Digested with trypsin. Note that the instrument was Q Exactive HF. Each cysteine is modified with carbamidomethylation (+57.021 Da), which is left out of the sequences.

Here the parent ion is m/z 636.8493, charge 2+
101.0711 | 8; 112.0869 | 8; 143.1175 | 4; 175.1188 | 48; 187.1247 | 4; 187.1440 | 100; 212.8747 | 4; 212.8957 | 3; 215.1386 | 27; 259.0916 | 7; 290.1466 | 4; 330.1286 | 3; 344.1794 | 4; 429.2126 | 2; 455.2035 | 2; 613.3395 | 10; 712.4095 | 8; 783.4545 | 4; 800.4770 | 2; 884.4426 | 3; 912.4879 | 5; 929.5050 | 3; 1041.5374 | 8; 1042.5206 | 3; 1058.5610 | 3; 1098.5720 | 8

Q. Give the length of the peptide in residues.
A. Its length is 11 residues.

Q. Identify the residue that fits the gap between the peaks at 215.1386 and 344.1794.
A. The two peaks differ by 129.0408; this matches glutamate (E), residue mass 129.0426.

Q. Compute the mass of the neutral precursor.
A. Subtract 1.00728 from the m/z and multiply the result by 2: 1271.684 Da.

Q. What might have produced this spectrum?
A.
  TIEEAVAIRDR: confident

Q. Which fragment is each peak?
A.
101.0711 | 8 ?; 112.0869 | 8 R-NH3 immonium; 143.1175 | 4 ?; 175.1188 | 48 y1; 187.1247 | 4 ?; 187.1440 | 100 a2; 212.8747 | 4 ?; 212.8957 | 3 ?; 215.1386 | 27 b2; 259.0916 | 7 internal-EE; 290.1466 | 4 y2; 330.1286 | 3 internal-EEA; 344.1794 | 4 b3; 429.2126 | 2 y3-NH3; 455.2035 | 2 ?; 613.3395 | 10 y5-NH3; 712.4095 | 8 y6-NH3; 783.4545 | 4 y7-NH3; 800.4770 | 2 y7; 884.4426 | 3 ?; 912.4879 | 5 y8-NH3; 929.5050 | 3 y8; 1041.5374 | 8 y9-NH3; 1042.5206 | 3 ?; 1058.5610 | 3 y9; 1098.5720 | 8 b10

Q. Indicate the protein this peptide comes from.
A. Dehydrogenase (MTE01_21680, A0A4Y3QNI4, Microbacterium testaceum), residues 134 to 144 (shared; other genes: 3).

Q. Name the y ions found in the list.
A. y1, y2, y7, y8 and y9.